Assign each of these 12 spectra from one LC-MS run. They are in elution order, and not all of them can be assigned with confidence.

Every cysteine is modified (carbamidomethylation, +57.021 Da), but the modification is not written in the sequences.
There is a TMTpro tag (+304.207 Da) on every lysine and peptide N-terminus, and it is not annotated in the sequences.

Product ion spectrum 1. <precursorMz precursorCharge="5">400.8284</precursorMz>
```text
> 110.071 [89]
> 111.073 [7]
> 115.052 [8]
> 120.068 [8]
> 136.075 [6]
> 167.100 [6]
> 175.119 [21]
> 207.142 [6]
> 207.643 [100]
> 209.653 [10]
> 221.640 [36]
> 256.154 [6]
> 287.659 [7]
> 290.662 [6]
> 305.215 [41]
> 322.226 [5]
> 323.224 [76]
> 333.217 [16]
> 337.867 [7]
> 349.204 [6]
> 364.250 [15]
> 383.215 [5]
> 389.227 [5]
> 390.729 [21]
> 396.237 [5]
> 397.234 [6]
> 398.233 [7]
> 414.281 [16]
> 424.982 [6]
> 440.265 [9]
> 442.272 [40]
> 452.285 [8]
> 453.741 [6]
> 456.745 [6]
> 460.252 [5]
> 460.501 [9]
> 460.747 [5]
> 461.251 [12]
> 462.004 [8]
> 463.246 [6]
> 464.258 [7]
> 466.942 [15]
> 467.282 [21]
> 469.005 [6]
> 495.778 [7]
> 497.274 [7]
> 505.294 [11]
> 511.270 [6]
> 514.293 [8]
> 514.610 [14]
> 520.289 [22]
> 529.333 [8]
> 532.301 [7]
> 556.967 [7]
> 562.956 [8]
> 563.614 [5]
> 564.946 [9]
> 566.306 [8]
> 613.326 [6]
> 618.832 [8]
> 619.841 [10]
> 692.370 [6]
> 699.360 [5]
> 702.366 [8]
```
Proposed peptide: no reliable match

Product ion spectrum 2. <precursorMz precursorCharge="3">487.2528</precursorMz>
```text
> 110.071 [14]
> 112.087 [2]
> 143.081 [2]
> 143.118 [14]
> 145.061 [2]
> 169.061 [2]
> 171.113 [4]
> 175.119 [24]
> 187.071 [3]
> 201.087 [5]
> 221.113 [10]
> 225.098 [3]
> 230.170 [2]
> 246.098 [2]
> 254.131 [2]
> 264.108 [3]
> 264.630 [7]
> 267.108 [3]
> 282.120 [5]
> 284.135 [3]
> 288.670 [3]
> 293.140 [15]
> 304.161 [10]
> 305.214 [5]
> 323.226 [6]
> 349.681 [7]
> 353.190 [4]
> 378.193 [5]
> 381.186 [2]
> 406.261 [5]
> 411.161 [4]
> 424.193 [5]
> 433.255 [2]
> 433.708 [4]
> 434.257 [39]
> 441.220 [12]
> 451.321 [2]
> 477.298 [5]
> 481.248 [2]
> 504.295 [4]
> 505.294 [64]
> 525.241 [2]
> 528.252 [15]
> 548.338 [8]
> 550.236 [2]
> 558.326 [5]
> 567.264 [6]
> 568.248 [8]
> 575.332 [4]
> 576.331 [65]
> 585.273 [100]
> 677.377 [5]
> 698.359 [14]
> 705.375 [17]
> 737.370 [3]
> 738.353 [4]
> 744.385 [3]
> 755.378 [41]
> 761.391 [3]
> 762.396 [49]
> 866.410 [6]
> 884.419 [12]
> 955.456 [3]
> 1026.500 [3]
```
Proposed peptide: unassigned

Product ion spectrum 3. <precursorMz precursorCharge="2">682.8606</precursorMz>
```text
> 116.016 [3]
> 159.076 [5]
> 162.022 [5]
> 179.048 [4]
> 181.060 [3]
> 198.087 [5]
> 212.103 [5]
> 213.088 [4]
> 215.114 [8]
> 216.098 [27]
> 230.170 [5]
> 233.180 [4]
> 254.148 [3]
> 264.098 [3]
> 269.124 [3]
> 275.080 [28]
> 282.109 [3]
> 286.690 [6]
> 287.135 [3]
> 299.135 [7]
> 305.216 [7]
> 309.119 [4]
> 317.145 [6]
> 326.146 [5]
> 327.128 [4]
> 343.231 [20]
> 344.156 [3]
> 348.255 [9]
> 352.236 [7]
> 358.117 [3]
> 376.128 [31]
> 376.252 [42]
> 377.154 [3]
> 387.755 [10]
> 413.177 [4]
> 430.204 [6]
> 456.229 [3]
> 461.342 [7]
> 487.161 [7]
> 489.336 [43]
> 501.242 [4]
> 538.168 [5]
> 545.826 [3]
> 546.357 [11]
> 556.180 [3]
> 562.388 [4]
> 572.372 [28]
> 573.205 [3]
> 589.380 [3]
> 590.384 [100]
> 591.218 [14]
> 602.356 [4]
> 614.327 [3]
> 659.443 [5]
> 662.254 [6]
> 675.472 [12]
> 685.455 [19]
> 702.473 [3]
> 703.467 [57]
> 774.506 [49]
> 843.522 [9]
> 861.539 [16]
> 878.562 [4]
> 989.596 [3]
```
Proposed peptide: none found

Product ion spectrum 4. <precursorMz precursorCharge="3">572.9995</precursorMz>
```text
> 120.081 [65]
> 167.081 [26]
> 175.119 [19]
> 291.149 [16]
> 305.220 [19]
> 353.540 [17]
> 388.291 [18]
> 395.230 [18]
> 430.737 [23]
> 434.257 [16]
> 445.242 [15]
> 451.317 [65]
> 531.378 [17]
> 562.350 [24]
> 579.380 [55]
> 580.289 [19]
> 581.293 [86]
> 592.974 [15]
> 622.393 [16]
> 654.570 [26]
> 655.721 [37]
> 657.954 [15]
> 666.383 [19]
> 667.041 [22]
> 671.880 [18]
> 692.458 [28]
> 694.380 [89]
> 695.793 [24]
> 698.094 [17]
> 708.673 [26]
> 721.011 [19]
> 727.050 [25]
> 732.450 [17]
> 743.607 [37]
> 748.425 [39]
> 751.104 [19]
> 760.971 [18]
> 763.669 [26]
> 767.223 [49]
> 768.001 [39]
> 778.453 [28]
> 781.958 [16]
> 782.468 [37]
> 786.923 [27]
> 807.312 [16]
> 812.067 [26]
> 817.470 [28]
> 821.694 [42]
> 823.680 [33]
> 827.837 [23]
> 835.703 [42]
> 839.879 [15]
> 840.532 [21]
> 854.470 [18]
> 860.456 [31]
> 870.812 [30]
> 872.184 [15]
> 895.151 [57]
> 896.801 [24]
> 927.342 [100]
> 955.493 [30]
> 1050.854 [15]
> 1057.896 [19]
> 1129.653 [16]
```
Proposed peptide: EM[+15.9949]LPSFLQK
ID confidence: 0.75
Explained peaks:
  120.08 imm(F)
  434.26 b1+
  445.24 internal LPSF
  451.32 y1+
  562.35 y2-NH3+
  579.38 y2+
  581.29 b2+
  666.38 a3+
  692.46 y3+
  694.38 b3+
  860.46 b5-H2O+

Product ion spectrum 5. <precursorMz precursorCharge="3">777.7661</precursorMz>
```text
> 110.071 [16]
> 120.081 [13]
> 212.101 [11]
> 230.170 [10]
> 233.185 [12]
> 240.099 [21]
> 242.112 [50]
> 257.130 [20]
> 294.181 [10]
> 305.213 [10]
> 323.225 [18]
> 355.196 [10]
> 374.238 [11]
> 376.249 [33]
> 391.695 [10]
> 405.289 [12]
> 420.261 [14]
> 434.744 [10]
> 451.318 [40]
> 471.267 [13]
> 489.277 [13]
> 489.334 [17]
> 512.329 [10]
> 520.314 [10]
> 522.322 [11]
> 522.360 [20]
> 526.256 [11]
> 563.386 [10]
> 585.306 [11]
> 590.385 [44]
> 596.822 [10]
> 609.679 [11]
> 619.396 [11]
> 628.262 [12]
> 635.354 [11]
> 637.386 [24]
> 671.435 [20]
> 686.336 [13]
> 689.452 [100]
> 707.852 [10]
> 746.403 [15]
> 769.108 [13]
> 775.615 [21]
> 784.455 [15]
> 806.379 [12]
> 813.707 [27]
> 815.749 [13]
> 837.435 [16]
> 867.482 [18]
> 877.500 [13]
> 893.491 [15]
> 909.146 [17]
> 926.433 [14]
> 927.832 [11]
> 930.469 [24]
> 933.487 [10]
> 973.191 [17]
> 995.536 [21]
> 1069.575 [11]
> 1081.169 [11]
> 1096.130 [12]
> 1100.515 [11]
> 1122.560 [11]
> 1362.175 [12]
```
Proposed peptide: none found

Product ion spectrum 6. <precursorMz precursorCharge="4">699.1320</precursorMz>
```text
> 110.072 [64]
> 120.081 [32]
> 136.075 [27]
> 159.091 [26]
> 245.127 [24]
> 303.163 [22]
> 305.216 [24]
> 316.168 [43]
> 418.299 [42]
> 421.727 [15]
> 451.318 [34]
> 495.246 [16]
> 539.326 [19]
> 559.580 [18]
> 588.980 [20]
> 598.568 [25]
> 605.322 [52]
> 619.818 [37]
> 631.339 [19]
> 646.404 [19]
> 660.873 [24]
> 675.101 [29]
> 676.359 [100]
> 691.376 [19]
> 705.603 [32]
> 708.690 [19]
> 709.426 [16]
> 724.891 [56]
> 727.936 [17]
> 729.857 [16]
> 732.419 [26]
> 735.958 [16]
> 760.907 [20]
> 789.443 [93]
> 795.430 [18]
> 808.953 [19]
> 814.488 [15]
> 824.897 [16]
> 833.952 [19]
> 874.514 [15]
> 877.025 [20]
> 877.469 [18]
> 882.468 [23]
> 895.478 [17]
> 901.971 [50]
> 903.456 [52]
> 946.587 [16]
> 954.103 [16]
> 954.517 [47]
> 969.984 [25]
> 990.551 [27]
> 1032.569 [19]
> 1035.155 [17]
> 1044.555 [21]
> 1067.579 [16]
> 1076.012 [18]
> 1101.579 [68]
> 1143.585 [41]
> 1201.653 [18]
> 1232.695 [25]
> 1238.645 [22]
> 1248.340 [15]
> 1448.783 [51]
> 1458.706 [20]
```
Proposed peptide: unassigned

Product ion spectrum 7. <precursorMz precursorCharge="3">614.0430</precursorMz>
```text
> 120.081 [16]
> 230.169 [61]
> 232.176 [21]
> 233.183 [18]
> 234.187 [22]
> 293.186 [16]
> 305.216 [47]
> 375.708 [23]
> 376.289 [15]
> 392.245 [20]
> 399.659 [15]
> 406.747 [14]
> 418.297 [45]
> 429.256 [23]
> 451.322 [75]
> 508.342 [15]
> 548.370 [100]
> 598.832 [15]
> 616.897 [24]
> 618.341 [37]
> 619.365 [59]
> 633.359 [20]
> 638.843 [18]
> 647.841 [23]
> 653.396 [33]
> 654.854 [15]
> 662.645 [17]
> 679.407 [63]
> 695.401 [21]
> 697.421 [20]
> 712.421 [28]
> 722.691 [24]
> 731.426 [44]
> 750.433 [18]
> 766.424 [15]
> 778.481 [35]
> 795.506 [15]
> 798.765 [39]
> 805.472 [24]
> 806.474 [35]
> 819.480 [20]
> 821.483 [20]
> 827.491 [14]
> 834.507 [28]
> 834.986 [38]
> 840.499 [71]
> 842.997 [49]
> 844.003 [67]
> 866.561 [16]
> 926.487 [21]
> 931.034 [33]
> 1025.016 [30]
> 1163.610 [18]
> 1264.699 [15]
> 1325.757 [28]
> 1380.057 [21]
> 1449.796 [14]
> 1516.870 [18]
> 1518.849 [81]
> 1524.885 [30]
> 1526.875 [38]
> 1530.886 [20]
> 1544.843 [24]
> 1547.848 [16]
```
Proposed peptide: no confident match

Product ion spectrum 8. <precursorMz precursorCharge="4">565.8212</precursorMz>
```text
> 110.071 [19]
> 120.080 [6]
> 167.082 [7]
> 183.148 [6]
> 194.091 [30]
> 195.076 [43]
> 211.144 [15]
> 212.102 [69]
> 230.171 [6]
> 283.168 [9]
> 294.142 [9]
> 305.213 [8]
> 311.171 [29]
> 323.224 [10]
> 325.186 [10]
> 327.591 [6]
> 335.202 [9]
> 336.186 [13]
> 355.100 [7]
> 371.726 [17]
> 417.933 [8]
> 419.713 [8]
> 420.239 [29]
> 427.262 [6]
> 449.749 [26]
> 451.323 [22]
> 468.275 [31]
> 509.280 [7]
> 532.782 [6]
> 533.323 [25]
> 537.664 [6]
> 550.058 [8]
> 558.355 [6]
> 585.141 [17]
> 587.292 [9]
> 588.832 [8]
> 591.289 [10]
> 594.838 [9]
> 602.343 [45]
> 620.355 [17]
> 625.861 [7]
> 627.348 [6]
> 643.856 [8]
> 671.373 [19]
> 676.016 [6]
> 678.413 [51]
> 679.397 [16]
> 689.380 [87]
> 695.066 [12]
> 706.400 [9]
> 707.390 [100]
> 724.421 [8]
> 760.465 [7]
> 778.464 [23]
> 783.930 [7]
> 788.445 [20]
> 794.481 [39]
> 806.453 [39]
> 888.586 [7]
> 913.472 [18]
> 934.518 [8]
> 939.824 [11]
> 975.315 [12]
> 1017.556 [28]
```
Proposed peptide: unidentified

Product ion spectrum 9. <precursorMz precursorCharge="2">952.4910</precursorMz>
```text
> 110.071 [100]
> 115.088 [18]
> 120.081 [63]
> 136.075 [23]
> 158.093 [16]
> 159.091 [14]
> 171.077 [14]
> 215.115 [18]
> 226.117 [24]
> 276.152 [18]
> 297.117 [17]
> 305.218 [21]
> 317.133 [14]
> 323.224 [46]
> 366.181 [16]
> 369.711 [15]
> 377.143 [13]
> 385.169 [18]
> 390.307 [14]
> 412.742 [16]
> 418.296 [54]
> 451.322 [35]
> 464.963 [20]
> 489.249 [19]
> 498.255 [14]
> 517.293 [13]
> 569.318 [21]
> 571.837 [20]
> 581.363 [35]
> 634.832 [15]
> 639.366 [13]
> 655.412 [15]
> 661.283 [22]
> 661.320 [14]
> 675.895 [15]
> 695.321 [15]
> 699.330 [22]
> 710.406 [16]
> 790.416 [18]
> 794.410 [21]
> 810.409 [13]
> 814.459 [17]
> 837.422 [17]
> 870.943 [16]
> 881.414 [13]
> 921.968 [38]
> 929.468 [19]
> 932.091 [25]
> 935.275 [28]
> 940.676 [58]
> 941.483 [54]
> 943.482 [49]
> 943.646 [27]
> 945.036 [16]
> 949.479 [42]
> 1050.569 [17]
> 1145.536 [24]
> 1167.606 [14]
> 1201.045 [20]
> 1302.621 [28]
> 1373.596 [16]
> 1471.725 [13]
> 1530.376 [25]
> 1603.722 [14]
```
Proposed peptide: not identified

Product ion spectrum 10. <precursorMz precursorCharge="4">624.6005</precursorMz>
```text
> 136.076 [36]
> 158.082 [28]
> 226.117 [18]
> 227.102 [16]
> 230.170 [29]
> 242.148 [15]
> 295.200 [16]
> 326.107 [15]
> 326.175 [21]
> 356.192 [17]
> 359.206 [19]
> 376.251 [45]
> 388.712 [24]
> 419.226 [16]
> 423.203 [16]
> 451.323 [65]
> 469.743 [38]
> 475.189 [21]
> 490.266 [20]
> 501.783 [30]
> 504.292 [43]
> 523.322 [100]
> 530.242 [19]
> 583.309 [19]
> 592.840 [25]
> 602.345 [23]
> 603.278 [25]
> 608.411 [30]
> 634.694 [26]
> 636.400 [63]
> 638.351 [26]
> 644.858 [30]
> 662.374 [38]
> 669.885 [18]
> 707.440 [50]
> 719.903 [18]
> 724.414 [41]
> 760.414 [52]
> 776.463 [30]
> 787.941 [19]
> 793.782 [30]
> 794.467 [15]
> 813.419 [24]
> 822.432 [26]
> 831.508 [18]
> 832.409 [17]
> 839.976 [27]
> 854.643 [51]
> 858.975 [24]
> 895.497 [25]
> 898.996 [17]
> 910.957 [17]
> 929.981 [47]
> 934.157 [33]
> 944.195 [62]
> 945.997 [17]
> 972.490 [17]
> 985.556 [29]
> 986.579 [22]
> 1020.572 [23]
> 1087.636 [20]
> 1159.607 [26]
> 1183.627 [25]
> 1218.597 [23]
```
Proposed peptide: unknown

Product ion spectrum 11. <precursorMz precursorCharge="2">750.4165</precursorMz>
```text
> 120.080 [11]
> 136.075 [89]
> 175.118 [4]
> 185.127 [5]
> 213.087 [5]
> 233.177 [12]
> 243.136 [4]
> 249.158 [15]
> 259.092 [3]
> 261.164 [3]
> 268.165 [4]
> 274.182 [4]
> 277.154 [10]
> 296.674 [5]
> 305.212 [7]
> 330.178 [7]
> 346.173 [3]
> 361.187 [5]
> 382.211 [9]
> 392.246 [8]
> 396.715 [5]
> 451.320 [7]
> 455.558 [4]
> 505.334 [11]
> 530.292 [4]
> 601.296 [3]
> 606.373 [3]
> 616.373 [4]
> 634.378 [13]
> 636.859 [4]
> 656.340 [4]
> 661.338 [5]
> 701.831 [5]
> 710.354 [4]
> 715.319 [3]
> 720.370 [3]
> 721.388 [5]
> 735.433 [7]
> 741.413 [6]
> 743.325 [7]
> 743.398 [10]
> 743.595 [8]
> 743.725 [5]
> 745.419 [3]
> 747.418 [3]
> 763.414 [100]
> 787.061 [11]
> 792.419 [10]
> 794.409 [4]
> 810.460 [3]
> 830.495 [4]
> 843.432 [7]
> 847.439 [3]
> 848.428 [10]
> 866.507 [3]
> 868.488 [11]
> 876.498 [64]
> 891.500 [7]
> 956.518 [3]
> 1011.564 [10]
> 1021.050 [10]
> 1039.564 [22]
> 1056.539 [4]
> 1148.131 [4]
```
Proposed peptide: no peptide assigned

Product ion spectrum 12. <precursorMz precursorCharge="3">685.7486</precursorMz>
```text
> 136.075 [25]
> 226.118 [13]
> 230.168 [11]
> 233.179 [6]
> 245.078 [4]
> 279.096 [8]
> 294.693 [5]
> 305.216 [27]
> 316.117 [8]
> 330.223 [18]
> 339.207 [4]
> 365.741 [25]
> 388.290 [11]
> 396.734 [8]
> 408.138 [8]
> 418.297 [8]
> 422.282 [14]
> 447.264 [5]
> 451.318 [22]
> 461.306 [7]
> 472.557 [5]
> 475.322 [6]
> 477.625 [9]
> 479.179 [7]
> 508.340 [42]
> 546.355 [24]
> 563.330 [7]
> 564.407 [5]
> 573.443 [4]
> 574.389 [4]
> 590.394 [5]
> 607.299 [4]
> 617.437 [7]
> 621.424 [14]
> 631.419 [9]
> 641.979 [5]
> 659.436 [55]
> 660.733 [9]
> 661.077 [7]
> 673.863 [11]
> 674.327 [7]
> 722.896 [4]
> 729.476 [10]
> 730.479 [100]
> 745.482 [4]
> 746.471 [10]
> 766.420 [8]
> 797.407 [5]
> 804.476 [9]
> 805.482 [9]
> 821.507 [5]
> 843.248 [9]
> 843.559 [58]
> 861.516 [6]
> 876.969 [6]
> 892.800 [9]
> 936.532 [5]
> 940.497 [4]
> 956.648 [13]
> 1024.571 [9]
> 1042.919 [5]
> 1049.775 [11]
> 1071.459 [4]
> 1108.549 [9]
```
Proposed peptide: not identified

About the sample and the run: The sample was obtained from Homo sapiens. The sample: run type: fraction series; material: spinal cord tissue; extract: high-pH reversed-phase peptide fraction; fraction: 24. The digest was prepared with trypsin. The peptide ions were fragmented by HCD; the mass spectrometer was Orbitrap Astral.